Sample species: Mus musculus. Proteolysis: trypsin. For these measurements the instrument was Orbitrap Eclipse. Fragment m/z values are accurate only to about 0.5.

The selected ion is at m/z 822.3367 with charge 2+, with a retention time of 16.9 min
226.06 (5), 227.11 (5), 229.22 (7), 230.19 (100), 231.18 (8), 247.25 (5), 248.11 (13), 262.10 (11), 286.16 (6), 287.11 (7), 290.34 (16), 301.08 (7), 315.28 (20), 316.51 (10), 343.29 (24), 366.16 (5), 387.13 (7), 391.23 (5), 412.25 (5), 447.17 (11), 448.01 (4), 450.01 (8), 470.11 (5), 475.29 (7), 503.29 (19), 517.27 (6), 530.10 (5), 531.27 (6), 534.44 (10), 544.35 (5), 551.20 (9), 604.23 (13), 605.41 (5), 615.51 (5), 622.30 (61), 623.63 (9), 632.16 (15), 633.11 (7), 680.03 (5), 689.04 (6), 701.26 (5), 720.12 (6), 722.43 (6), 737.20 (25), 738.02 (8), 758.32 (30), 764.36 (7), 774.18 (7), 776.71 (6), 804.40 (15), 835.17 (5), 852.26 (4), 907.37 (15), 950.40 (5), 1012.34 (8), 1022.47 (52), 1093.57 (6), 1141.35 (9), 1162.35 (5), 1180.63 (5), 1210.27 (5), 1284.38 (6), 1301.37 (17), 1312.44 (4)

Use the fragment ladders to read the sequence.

Precursor m/z 822.3367, charge 2+, neutral mass 1642.659 Da.

From the C-terminus, the y series, with water plus one proton (19.018) as its origin:
y? 551.20: +532.18 = an open gap
y? 622.30: +71.10 = A
y? 737.20: +114.90 = D
y? 852.26: +115.06 = D
y? 1012.34: +160.08 = C(+57.02)
y? 1141.35: +129.01 = E
y? 1301.37: +160.02 = C(+57.02)
Remainder from the last y ion to MH+: 342.30 = L/I with the terminal +229.16

The b ladder begins at 1.007 (a proton) and is read from the N-terminus:
b1 343.29: +342.28 = L/I with the terminal +229.16
b2 503.29: +160.00 = C(+57.02)
b3 632.16: +128.87 = E
b5 907.37: +275.21 = maybe C(+57.02) + D, or F + Q, or M(+15.99) + Q; order not shown
b6 1022.47: +115.10 = D
b7 1093.57: +71.10 = A
The gap from the last b ion to the whole peptide (MH+, less water) is 532.09, which corresponds to an open gap

That gives (tmt)-LC(cam)EC(cam)DDA[532.18 Da]; these steps do not settle the rest. I and L are not distinguished.

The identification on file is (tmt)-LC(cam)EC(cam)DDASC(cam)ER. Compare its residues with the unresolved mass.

532.18 Da is SC(cam)ER, whose residues add up to 532.206.
Whole peptide: calculated 1642.659 Da, measured 1642.659.

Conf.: 99%
Annotation: 286.16 -> y2-H2O, 287.11 -> y2-NH3, 315.28 -> a1, 343.29 -> b1, 447.17 -> y3-NH3, 448.01 -> y3-NH3 13C, 475.29 -> a2, 503.29 -> b2, 551.20 -> y4, 604.23 -> a3 or y5-H2O, 622.30 -> y5, 632.16 -> b3, 633.11 -> b3 13C, 737.20 -> y6, 738.02 -> y6 13C, 764.36 -> a4, 852.26 -> y7, 907.37 -> b5, 1012.34 -> y8, 1022.47 -> b6, 1093.57 -> b7, 1141.35 -> y9, 1284.38 -> y10-NH3, 1301.37 -> y10